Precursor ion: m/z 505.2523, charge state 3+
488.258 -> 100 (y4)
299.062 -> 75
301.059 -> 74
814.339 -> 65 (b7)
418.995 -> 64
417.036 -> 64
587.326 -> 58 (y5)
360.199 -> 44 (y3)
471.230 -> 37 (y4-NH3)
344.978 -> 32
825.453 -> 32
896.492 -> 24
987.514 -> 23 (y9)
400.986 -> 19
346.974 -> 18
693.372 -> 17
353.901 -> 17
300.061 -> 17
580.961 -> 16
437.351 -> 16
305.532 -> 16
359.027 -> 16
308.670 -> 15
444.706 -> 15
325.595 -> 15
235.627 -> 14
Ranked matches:
#1 IEM[+15.9949]HTDALVQGQR (prob. 90%)
PTMs: oxidation on M3
Calculated mass: 1512.7355 Da
Explained intensity: 36%
Backbone bonds with an ion: 5 of 12
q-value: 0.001
Source protein: Adenine phosphoribosyltransferase (apt, Q8KFM9)
Position in protein: 103-115
Organism: Chlorobaculum tepidum
Measured neutral mass: 1512.735 Da
Order not fixed by the main ion series: I1-H4, T5-A7, G11-R13

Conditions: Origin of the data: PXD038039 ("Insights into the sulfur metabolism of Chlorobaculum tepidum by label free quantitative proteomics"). The analysed material came from Chlorobaculum tepidum TLS. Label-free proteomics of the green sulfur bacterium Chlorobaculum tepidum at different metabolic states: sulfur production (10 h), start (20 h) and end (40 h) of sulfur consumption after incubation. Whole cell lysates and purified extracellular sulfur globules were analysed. Sample conditions: material: extracellular sulfur globules; time: 20 hours post incubation. Peptides were generated by digestion with trypsin. Fragmentation = HCD.